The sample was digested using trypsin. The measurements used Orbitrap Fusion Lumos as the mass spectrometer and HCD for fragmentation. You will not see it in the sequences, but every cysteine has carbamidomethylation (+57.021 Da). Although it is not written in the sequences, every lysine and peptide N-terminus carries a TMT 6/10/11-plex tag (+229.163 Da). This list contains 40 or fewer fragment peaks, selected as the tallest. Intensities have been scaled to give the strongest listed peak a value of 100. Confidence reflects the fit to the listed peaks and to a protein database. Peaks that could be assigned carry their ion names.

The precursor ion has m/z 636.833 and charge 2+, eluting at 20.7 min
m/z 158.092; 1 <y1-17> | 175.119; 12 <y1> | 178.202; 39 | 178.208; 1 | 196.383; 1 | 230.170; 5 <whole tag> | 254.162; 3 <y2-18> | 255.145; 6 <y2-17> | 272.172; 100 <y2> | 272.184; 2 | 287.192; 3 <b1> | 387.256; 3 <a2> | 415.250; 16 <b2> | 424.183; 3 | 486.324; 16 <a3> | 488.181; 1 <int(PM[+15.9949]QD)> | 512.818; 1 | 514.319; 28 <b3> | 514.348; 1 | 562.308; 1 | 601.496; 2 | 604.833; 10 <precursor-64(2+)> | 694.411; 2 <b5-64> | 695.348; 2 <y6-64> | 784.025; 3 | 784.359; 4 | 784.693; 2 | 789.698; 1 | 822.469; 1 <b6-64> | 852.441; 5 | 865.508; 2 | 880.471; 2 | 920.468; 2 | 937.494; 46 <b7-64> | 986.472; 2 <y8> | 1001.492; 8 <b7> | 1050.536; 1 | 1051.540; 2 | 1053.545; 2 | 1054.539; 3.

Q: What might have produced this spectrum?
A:
#1 GQVPM[+15.9949]QDPR | 99%